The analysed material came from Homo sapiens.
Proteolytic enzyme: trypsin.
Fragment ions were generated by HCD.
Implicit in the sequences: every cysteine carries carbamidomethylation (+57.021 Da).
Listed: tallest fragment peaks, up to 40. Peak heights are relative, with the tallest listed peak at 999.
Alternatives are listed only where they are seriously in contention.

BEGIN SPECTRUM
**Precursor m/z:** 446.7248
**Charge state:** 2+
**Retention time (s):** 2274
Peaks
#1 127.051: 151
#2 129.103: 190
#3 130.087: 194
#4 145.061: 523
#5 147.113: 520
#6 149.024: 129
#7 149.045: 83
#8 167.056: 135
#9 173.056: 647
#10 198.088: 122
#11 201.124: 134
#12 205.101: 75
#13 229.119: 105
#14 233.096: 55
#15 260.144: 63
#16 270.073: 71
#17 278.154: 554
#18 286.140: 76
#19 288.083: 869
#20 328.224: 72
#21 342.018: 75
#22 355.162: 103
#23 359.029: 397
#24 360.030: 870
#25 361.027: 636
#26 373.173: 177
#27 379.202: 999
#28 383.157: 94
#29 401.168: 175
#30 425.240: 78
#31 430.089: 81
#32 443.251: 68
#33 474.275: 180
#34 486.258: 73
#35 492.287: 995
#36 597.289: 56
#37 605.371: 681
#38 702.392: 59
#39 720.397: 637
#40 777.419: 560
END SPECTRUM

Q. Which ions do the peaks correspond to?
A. [(147.113, "y1"), (278.154, "y2"), (379.202, "y3"), (492.287, "y4"), (605.371, "y5"), (720.397, "y6"), (777.419, "y7"), (173.056, "b2"), (288.083, "b3"), (401.168, "b4"), (129.103, "y1-18"), (130.087, "y1-17"), (260.144, "y2-18"), (474.275, "y4-18"), (702.392, "y6-18"), (270.073, "b3-18"), (383.157, "b4-18"), (597.289, "b6-18"), (145.061, "a2"), (373.173, "a4"), (201.124, "int DL-28"), (205.101, "int TM-28"), (229.119, "int DL"), (233.096, "int TM"), (286.140, "int GDL"), (328.224, "int LLT"), (443.251, "int DLLT")]

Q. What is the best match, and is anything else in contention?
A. N[+0.9840]GDLLTMK - high

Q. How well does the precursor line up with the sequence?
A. With a calculated m/z of 446.7259, the error comes to -2.4 ppm.